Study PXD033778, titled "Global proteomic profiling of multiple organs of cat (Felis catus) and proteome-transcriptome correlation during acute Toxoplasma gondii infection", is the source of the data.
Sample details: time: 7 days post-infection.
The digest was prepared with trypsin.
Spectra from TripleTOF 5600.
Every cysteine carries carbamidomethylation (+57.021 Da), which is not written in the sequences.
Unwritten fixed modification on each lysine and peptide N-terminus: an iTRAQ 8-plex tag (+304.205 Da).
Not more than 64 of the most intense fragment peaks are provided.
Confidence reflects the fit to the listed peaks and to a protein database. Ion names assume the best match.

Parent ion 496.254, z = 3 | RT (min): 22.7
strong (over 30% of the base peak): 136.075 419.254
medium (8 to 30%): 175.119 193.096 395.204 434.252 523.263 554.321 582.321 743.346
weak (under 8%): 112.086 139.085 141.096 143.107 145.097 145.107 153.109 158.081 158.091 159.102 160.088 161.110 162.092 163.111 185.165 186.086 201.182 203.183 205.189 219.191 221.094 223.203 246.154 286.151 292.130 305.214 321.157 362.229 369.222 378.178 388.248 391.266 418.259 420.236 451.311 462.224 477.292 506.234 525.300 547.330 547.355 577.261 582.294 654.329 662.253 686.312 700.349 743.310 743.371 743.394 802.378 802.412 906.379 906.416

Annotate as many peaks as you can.
mz,ion
112.086,immonium R-17
136.075,immonium Y
158.091,y1-17
175.119,y1
246.154,y2
434.252,b1
462.224,y4
547.330,b2
577.261,y5

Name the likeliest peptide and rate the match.
ELVYTDSEAR
Assignment confidence: fairly high

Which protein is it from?
Plectin (PYGM, A0ABI7VTX6), residues 3279 to 3288.

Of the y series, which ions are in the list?
y1, y2, y4 and y5.

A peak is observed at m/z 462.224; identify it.
Peak m/z 462.224 -> y4: the last 4 residues (SEAR), charge 1+.

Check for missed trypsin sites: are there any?
Count: 0.